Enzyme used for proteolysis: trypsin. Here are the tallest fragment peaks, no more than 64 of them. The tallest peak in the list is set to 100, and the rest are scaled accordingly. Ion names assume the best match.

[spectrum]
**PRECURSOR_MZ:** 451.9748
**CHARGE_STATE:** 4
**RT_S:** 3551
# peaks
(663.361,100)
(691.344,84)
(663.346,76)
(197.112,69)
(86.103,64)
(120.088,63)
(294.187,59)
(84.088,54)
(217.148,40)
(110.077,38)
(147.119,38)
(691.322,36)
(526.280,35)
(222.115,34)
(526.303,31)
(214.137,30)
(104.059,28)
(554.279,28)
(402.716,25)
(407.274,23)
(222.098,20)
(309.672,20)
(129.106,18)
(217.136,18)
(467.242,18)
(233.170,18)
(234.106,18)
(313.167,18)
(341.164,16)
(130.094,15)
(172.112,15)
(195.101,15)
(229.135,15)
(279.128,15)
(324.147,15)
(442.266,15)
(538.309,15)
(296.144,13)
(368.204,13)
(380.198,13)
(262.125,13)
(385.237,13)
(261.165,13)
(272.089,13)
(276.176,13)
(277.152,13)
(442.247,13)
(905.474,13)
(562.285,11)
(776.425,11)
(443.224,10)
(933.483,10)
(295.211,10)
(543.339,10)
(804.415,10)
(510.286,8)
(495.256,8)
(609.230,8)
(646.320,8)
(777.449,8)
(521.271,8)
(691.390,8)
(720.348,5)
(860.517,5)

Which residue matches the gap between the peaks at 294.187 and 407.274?
The two peaks differ by 113.087; this matches leucine or isoleucine (L/I), residue mass 113.084.

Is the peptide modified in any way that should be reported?
Yes, it is modified: carbamidomethylation on C9.

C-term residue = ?
Lysine, K.

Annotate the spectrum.
691.344 (b6) | 663.346 (a6) | 294.187 (y2) | 214.137 (b2) | 554.279 (b5) | 402.716 (b7^2) | 407.274 (y3) | 129.106 (y1-H2O) | 467.242 (b8^2) | 313.167 (y5^2) | 341.164 (int PGW) | 538.309 (y4) | 368.204 (b4) | 380.198 (int HIE) | 276.176 (y2-H2O) | 277.152 (y2-NH3) | 905.474 (a8) | 776.425 (a7) | 933.483 (b8) | 804.415 (b7) | 521.271 (y4-NH3) | 720.348 (int PGWHIE)

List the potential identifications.
GRPGWHIEC(+57.02)SSMIFK (confidence 0.99)

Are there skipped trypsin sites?
No missed sites.

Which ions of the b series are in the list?
b2, b4, b5, b6, b7 and b8.

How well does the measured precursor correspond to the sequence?
Since the calculated m/z is 451.9710, the error works out to +8.4 ppm.

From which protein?
Cysteine--tRNA ligase (cysS, A0ABD7CCS3, Helicobacter pylori), residues 199 to 213.